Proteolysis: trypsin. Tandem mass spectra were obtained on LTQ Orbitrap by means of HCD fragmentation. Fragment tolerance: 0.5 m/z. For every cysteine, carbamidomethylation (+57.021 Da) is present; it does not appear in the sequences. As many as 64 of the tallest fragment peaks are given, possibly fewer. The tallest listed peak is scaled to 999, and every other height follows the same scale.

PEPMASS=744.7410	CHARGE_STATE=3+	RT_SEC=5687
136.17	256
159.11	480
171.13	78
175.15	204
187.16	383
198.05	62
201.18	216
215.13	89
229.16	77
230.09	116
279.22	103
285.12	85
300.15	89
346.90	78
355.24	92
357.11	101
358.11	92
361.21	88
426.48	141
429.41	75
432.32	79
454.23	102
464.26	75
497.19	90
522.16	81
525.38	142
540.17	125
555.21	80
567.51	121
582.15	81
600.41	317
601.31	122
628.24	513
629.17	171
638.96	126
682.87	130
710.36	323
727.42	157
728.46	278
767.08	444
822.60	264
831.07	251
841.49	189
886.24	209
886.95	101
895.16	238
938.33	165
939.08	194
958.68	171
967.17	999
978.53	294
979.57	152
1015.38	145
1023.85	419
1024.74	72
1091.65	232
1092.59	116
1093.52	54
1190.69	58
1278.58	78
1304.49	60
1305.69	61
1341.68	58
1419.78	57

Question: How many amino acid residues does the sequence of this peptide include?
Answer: 20 residues long.

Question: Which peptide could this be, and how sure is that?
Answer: SVIGSQQLDNVIHIQPLSQR (secure)

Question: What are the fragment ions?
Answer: y1 +R at 175.15, y5 at 600.41, y6 +Q at 728.46, y7 +I at 841.49, y8 +H at 978.53, y9 +I at 1091.65, y10 +V at 1190.69, y12 +DN at 1419.78, y12++ at 710.36, y13++ +L at 767.08, y14++ +Q at 831.07, y15++ +Q at 895.16, y16++ +S at 938.33, y17++ +G at 967.17, y18++ +I at 1023.85, y18+++ at 682.87, b2 +SV at 187.16, b3 +I at 300.15, b4 +G at 357.11, b10++ at 522.16, b12++ +VI at 628.24, y2-H2O at 285.12, y15-H2O++ at 886.24, b6-NH3 at 555.21, a2 at 159.11, y5 isotope at 601.31, y8 isotope at 979.57, y9 isotope at 1092.59

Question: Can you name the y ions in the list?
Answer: y1, y5, y6, y7, y8, y9, y10, y12, y13, y14, y15, y16, y17 and y18.

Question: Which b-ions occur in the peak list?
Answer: b2, b3, b4, b10 and b12.

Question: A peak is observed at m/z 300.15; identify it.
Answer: Peak m/z 300.15 -> b3: the first 3 residues (SVI), charge 1+.

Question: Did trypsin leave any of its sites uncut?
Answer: No site was missed.